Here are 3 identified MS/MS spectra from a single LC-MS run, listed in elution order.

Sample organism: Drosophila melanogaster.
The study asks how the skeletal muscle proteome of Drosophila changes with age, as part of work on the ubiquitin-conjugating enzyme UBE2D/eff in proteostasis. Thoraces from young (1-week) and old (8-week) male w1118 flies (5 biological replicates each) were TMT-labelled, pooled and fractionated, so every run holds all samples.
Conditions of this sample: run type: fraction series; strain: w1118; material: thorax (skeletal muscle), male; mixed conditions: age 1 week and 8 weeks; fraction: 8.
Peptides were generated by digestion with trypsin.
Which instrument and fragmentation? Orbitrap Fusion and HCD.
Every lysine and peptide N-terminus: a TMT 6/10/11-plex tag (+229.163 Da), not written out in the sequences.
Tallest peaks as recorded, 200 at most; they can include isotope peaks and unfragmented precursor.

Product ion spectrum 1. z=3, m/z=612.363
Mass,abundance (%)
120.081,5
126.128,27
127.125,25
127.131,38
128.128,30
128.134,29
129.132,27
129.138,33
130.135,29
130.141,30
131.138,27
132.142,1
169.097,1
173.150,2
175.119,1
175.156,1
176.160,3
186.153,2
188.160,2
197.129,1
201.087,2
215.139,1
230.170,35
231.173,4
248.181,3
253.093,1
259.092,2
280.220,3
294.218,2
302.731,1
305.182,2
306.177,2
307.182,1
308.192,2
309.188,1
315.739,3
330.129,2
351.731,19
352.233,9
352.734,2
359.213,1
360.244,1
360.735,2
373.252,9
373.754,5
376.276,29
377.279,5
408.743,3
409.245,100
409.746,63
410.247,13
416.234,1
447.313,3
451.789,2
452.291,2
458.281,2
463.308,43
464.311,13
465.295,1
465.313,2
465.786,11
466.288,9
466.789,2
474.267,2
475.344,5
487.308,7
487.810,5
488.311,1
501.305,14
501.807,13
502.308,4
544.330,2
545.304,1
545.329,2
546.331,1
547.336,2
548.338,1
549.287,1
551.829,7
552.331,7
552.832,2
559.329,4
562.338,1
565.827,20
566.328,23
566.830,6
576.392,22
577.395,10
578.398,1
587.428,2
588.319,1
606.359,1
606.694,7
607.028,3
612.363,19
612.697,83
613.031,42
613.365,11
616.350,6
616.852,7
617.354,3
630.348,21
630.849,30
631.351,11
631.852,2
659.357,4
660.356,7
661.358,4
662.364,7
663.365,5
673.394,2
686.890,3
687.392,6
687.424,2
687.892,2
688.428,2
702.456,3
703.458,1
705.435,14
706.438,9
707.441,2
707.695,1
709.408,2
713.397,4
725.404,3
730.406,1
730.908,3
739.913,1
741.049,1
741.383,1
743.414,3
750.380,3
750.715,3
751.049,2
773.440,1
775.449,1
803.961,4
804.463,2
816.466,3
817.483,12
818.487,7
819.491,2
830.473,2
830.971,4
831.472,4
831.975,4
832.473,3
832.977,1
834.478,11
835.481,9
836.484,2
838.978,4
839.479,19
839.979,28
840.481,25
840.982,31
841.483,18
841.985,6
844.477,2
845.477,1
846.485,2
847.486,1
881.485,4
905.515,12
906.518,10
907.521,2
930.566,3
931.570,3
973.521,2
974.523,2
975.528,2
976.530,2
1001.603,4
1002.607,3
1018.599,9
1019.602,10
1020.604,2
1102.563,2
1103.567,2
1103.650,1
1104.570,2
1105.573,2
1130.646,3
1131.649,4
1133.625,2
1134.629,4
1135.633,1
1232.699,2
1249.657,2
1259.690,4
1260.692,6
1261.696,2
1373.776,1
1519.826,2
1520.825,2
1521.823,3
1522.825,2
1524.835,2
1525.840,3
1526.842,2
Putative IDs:
- KDDIAEEISK: 99%
Mods: only the fixed ones
Molecular formula: C72[13C]12H142N15[15N]3O26
Theoretical neutral mass: 1834.0656 Da
Neutral mass: 1834.067 Da
Fragment matches: 409.245: b3^2+ | 409.746: b3^2+ M+1 | 463.308: y2 | 127.131: reporter ion | 230.170: cleaved tag | 129.138: reporter ion | 630.849: b7^2+ M+1 | 130.141: reporter ion | 128.128: reporter ion | 376.276: y1 | 130.135: reporter ion | 128.134: reporter ion | 129.132: reporter ion | 131.138: reporter ion | 126.128: reporter ion | 127.125: reporter ion | 566.328: b6^2+ M+1 | 576.392: y3 | 630.348: b7^2+ | 565.827: b6^2+ | 351.731: b2^2+ | 612.363: p^3+ | 501.305: b5^2+ | 705.435: y4 | 464.311: y2 M+1 | 501.807: b5^2+ M+1 | 410.247: b3^2+ M+2 | 817.483: b3 | 905.515: y6 | 465.786: b4^2+ | 834.478: y5 | 631.351: b7^2+ M+2 | 1019.602: y7 M+1 | 906.518: y6 M+1 | 577.395: y3 M+1 | 466.288: b4^2+ M+1 | 706.438: y4 M+1 | 352.233: b2^2+ M+1 | 1018.599: y7 | 835.481: y5 M+1 | 818.487: b3 M+1 | 566.830: b6^2+ M+2 | 1260.692: b7 M+1 | 377.279: y1 M+1 | 1259.690: b7 | 1131.649: b6 M+1 | 231.173: cleaved tag M+1 | 1001.603: b5 | 502.308: b5^2+ M+2 | 1130.646: b6 | 1002.607: b5 M+1 | 702.456: b2 | 686.890: b8^2+ | 930.566: b4 | 816.466: y5-H2O | 931.570: b4 M+1 | 1020.604: y7 M+2 | 1133.625: y8 | 907.521: y6 M+2 | 687.424: y4-H2O | 1261.696: b7 M+2 | 587.428: b1 | 294.218: b1^2+ | 466.789: b4^2+ M+2 | 201.087: int AE | 836.484: y5 M+2 | 631.852: b7^2+ M+3 | 330.129: int AEE | 465.313: y2 M+2 | 688.428: y4-H2O M+1 | 352.734: b2^2+ M+2 | 819.491: b3 M+2 | 707.441: y4 M+2 | 259.092: int EE | 730.406: b9^2+ | 606.359: p-H2O^3+ | 703.458: b2 M+1 | 132.142: reporter ion M+1 | 578.398: y3 M+2

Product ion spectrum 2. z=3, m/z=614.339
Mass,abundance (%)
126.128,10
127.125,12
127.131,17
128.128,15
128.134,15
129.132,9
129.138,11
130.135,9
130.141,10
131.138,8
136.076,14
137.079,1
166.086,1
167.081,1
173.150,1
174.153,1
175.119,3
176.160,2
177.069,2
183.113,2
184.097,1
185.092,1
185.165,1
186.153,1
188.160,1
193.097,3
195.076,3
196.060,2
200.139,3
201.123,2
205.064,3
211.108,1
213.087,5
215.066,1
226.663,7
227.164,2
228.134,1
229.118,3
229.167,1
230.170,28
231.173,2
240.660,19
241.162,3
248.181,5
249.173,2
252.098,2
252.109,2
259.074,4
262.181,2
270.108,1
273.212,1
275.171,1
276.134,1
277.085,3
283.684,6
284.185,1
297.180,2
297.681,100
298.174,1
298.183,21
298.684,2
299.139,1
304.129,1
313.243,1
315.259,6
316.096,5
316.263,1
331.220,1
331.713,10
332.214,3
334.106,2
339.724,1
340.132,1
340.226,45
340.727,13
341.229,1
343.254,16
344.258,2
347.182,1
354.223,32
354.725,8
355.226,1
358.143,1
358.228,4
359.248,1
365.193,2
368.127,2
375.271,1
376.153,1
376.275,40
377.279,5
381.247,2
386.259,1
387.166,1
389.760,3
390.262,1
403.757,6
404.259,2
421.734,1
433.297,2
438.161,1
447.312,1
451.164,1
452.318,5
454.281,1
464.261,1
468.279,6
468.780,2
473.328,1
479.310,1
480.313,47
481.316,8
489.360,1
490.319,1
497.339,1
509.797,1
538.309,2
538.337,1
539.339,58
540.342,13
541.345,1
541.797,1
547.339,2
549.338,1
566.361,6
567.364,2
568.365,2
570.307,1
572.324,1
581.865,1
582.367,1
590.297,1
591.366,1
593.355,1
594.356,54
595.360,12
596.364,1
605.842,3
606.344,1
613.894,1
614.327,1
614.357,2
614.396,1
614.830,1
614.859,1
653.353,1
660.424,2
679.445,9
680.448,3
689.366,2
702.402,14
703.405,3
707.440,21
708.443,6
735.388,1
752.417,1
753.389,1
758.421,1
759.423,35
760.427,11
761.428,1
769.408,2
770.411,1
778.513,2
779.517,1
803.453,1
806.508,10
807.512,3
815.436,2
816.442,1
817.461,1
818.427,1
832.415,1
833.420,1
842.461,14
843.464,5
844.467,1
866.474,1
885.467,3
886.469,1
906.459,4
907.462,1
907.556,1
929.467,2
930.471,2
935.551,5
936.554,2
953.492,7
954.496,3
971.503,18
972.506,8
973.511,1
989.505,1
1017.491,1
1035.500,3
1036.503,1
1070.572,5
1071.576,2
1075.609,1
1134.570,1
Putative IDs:
- IHNIVEM(+15.99)GYYK: 99%
Mods: oxidation on M7
Molecular formula: C79[13C]8H135N17[15N]2O22S
Theoretical neutral mass: 1839.9959 Da
Neutral mass: 1839.995 Da
Fragment matches: 297.681: b3^2+ | 539.339: y2 | 594.356: b3 | 480.313: b2 | 376.275: y1 | 759.423: y4 | 354.223: b4^2+ | 230.170: cleaved tag | 707.440: b4 | 298.183: b3^2+ M+1 | 240.660: b2^2+ | 971.503: y6-CH4SO | 127.131: reporter ion | 343.254: b1 | 128.134: reporter ion | 128.128: reporter ion | 842.461: y5-CH4SO | 702.402: y3 | 136.076: imm Y | 540.342: y2 M+1 | 127.125: reporter ion | 595.360: b3 M+1 | 760.427: y4 M+1 | 129.138: reporter ion | 806.508: b5 | 130.141: reporter ion | 126.128: reporter ion | 130.135: reporter ion | 129.132: reporter ion | 679.445: a4 | 481.316: b2 M+1 | 972.506: y6-CH4SO M+1 | 354.725: b4^2+ M+1 | 131.138: reporter ion | 468.279: b6^2+ | 315.259: a1 | 566.361: a3 | 708.443: b4 M+1 | 403.757: b5^2+ | 843.464: y5-CH4SO M+1 | 935.551: b6 | 1070.572: y7-CH4SO | 377.279: y1 M+1 | 316.096: int EM(+15.99)G-H2O | 452.318: a2 | 259.074: int EM(+15.99)-H2O | 906.459: y5 | 703.405: y3 M+1 | 807.512: b5 M+1 | 205.064: int M(+15.99)G | 229.118: int VE | 200.139: int NI-CO | 241.162: b2^2+ M+1 | 1035.500: y6 | 680.448: a4 M+1 | 277.085: int EM(+15.99) | 468.780: b6^2+ M+1 | 936.554: b6 M+1 | 252.109: int HN | 368.127: int M(+15.99)GY | 1071.576: y7-CH4SO M+1 | 298.684: b3^2+ M+2 | 365.193: int HNI | 344.258: b1 M+1 | 231.173: cleaved tag M+1 | 778.513: a5 | 177.069: int M(+15.99)G-CO | 334.106: int EM(+15.99)G | 404.259: b5^2+ M+1 | 201.123: int VE-CO | 567.364: a3 M+1 | 541.797: b7^2+ | 907.556: a6 | 761.428: y4 M+2 | 1036.503: y6 M+1 | 1017.491: y6-H2O | 596.364: b3 M+2 | 228.134: int NI | 541.345: y2 M+2 | 907.462: y5 M+1 | 570.307: b8^2+ | 376.153: int VEM(+15.99) | 355.226: b4^2+ M+2 | 464.261: int HNIV | 359.248: y1-NH3 | 137.079: imm Y M+1 | 1134.570: y7 | 358.143: int VEM(+15.99)-H2O | 316.263: a1 M+1 | 973.511: y6-CH4SO M+2 | 1075.609: b8-CH4SO | 779.517: a5 M+1 | 211.108: int VE-H2O | 844.467: y5-CH4SO M+2

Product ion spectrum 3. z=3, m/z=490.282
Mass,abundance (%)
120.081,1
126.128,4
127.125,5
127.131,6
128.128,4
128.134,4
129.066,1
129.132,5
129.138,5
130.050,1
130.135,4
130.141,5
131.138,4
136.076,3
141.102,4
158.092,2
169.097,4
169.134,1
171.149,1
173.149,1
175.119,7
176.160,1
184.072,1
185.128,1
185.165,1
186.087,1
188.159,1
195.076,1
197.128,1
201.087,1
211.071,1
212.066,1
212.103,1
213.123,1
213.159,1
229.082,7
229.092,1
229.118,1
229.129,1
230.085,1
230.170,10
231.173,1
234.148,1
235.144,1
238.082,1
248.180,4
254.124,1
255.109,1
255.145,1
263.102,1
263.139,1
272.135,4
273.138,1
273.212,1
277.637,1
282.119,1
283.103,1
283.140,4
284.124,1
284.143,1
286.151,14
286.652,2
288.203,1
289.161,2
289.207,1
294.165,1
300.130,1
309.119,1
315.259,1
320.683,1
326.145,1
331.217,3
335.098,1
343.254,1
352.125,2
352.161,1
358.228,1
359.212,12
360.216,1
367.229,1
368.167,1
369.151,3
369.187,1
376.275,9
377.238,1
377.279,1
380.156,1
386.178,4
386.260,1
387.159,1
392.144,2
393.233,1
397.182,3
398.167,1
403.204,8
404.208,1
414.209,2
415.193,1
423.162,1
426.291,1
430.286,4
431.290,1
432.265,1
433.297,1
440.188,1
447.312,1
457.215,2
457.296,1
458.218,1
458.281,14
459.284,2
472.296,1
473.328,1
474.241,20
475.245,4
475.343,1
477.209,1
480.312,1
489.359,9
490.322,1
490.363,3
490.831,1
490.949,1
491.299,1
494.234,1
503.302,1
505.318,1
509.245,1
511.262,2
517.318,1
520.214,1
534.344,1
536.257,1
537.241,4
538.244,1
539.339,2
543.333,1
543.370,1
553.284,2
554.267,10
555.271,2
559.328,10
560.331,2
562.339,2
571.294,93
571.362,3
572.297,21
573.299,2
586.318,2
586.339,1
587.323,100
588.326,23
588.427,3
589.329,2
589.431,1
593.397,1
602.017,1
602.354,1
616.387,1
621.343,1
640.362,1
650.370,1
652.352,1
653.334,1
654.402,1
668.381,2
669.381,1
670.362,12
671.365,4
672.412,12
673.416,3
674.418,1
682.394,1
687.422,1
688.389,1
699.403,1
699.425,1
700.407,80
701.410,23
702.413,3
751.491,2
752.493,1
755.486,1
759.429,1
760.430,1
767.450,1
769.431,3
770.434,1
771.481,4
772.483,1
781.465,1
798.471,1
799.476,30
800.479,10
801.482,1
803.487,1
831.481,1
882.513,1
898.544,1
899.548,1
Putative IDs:
- EVEIVVPANNR: 99%
Mods: only the fixed ones
Molecular formula: C61[13C]4H110N17[15N]O20
Theoretical neutral mass: 1467.8248 Da
Neutral mass: 1467.824 Da
Fragment matches: 587.323: b3 | 571.294: y5 | 700.407: b4 | 799.476: b5 | 588.326: b3 M+1 | 701.410: b4 M+1 | 572.297: y5 M+1 | 474.241: y4 | 458.281: b2 | 286.151: y5^2+ | 670.362: y6 | 672.412: a4 | 359.212: b1 | 230.170: cleaved tag | 800.479: b5 M+1 | 554.267: y5-NH3 | 559.328: a3 | 403.204: y3 | 175.119: y1 | 127.131: reporter ion | 129.138: reporter ion | 127.125: reporter ion | 130.141: reporter ion | 129.132: reporter ion | 386.178: y3-NH3 | 169.097: int PA | 141.102: int PA-CO | 283.140: int PAN | 128.128: reporter ion | 272.135: y2-NH3 | 128.134: reporter ion | 126.128: reporter ion | 130.135: reporter ion | 131.138: reporter ion | 771.481: a5 | 671.365: y6 M+1 | 430.286: a2 | 475.245: y4 M+1 | 673.416: a4 M+1 | 769.431: y7 | 702.413: b4 M+2 | 397.182: int PANN | 331.217: a1 | 457.215: y4-NH3 | 555.271: y5-NH3 M+1 | 286.652: y5^2+ M+1 | 573.299: y5 M+2 | 589.329: b3 M+2 | 158.092: y1-NH3 | 560.331: a3 M+1 | 289.161: y2 | 459.284: b2 M+1 | 360.216: b1 M+1 | 801.482: b5 M+2 | 772.483: a5 M+1 | 229.092: int NN | 770.434: y7 M+1 | 898.544: b6 | 653.334: y6-NH3 | 404.208: y3 M+1 | 277.637: y5-NH3^2+ | 186.087: int AN | 682.394: b4-H2O | 231.173: cleaved tag M+1 | 899.548: b6 M+1 | 300.130: int ANN | 197.128: int VP | 431.290: a2 M+1 | 169.134: int VP-CO | 229.118: int VE | 674.418: a4 M+2 | 458.218: y4-NH3 M+1 | 284.143: int PAN M+1 | 213.159: int IV | 781.465: b5-H2O | 882.513: y8 | 273.138: y2-NH3 M+1 | 185.165: int IV-CO